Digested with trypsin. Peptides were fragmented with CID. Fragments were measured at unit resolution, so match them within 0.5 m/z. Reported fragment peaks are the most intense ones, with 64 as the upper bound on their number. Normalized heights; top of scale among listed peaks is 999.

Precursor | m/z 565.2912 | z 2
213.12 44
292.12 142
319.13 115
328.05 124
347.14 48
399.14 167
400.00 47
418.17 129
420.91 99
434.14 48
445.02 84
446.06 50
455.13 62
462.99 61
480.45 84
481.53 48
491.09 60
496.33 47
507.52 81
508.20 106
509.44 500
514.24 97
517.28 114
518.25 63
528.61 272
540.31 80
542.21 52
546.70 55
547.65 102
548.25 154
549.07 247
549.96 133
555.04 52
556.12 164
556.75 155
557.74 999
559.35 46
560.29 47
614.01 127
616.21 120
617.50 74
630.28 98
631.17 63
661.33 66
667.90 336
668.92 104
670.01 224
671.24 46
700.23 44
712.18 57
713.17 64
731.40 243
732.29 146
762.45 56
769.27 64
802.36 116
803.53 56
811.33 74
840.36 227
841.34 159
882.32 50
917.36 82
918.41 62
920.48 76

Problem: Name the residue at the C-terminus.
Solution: Lysine (K)

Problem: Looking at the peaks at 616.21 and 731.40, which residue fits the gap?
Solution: That is a gap of 115.19, so it matches aspartate (D) (residue mass 115.03).

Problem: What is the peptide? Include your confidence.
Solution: DPDADVVVATK [99%]

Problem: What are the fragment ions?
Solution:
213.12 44 b2
292.12 142 none
319.13 115 y3
328.05 124 b3
347.14 48 none
399.14 167 b4
400.00 47 b4 iso1
418.17 129 y4
420.91 99 none
434.14 48 none
445.02 84 none
446.06 50 none
455.13 62 none
462.99 61 none
480.45 84 none
481.53 48 none
491.09 60 none
496.33 47 none
507.52 81 none
508.20 106 none
509.44 500 none
514.24 97 b5
517.28 114 y5
518.25 63 none
528.61 272 none
540.31 80 none
542.21 52 none
546.70 55 none
547.65 102 none
548.25 154 none
549.07 247 none
549.96 133 none
555.04 52 none
556.12 164 parent-H2O^2
556.75 155 none
557.74 999 none
559.35 46 none
560.29 47 none
614.01 127 none
616.21 120 y6
617.50 74 none
630.28 98 none
631.17 63 none
661.33 66 none
667.90 336 none
668.92 104 none
670.01 224 none
671.24 46 none
700.23 44 none
712.18 57 b7
713.17 64 none
731.40 243 y7
732.29 146 y7 iso1
762.45 56 none
769.27 64 none
802.36 116 y8
803.53 56 y8 iso1
811.33 74 b8
840.36 227 none
841.34 159 none
882.32 50 b9
917.36 82 y9
918.41 62 y9 iso1
920.48 76 none

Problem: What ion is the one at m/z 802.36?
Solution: m/z: 802.36 | Ion: y8 | Description: the last 8 residues (ADVVVATK), charge 1+